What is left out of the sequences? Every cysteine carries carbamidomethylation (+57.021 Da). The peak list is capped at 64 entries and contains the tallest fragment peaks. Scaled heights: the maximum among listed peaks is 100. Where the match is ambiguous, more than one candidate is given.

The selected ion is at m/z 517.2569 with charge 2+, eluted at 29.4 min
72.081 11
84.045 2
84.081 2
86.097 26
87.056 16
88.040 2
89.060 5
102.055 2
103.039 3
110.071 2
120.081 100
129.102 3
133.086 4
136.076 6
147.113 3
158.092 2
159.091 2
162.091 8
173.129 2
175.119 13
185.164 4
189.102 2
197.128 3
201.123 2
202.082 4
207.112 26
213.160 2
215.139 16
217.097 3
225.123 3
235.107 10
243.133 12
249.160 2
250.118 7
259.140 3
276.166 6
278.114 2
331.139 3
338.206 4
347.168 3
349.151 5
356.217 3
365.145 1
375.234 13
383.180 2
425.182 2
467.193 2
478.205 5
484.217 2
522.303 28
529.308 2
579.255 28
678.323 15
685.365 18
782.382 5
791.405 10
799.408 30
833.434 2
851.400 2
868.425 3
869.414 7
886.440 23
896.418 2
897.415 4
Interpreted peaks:
mz,ion
120.081,imm. F
799.408,y6
522.303,y4
207.112,a2
886.440,y7
685.365,y5
87.056,imm. N
375.234,y3
175.119,y1
72.081,imm. V
235.107,b2
869.414,y7-NH3
250.118,int NY-CO
136.076,imm. Y
276.166,y2
782.382,y6-NH3
349.151,b3
202.082,int SN
331.139,b3-H2O
868.425,y7-H2O
259.140,y2-NH3
217.097,b2-H2O
278.114,int NY
201.123,int VT
425.182,int NYF
158.092,y1-NH3
173.129,int VT-CO
365.145,int SNY
Peptide matches:
* FSNYFVTR (confidence 0.99)
Formula: C49H68N12O13 | Matched intensity: 65% | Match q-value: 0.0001 | Protein match: Dolichyl-diphosphooligosaccharide--protein glycosyltransferase subunit 2 (NEZAVI_LOCUS12781, A0A9P0HLS2) | Precursor neutral mass: 1032.499 Da | Residues the ladder does not order: none

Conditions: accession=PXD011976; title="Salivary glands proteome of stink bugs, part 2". Sample species: Nezara viridula. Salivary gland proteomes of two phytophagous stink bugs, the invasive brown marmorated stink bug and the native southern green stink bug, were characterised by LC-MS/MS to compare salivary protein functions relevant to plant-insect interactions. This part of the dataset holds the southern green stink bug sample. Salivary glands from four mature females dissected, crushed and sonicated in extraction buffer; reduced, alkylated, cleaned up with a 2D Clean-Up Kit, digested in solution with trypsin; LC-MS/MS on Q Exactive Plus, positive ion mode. The sample: material: salivary glands; sex and stage: mature female; extract: soluble protein extract, trypsin digest. The digesting enzyme was trypsin. The data come from Q Exactive Plus.